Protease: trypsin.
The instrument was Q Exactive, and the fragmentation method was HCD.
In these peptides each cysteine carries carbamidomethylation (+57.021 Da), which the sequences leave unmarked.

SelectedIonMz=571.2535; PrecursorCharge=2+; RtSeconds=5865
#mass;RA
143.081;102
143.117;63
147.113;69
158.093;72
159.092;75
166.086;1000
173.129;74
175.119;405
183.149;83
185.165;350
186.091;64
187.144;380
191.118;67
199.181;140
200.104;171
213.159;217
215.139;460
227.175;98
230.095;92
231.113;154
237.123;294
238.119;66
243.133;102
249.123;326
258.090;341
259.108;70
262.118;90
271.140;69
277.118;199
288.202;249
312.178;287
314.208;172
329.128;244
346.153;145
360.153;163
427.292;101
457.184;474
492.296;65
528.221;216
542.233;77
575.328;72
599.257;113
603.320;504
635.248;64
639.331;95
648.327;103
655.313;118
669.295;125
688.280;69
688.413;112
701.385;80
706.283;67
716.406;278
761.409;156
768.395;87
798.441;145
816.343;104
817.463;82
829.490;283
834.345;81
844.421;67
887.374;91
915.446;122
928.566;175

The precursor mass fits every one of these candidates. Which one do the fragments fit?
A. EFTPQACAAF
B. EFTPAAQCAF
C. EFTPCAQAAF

C, i.e. EFTPCAQAAF. Counting the matched b and y ions gives 4 for A, 3 for B and 6 for C.

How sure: 0.99
Annotation: 166.09 -> y1; 457.18 -> PCAQ internal; 249.12 -> a2; 237.12 -> y2; 329.13 -> PCA internal; 528.22 -> PCAQA internal; 277.12 -> b2; 360.15 -> b3-H2O; 599.26 -> PCAQAA internal; 887.37 -> b8-H2O; 834.35 -> b7; 259.11 -> b2-H2O; 271.14 -> AQA internal; 688.28 -> b6-H2O; 706.28 -> b6; 635.25 -> b5